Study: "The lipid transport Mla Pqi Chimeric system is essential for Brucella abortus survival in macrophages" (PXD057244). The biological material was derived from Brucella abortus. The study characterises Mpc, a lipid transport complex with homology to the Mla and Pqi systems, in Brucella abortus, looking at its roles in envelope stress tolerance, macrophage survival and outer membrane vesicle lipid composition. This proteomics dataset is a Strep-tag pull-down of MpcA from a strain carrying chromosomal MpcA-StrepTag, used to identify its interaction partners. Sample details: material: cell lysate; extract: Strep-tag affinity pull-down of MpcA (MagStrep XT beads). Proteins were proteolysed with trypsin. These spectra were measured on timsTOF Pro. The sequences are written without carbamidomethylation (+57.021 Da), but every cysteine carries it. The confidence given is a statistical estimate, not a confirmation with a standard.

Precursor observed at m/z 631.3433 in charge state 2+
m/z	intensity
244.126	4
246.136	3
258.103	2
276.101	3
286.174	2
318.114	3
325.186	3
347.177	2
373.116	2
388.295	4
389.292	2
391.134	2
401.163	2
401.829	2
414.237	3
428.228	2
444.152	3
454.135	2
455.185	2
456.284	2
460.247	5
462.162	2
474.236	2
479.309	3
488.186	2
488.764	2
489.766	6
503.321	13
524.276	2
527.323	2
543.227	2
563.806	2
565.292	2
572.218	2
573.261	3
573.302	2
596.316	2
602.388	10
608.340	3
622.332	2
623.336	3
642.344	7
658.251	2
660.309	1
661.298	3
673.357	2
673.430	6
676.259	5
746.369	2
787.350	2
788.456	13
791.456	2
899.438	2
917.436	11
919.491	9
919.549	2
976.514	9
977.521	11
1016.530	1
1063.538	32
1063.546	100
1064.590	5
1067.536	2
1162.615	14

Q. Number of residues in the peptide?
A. Its length is 12 residues.

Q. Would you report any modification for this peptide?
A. No, nothing to report.

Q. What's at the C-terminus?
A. K, that is, lysine.

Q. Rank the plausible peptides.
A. VVSGMDAVDKIK [0.99]

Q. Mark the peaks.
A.
ion	m/z
int. SGM	276.101
b3	286.174
int. MDA	318.114
b4-H2O	325.186
y3	388.295
int. AVDK	414.237
int. VDKI	456.284
y8++	460.247
b5	474.236
y9++	488.764
y4	503.321
y11-NH3++	573.302
y5	602.388
prec-H2O++	622.332
b7	660.309
y6	673.430
y7	788.456
y8	919.491
y9	976.514
y10	1063.546
y11	1162.615

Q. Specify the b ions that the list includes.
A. b3, b5 and b7.

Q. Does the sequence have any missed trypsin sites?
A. The count is 1, after K10.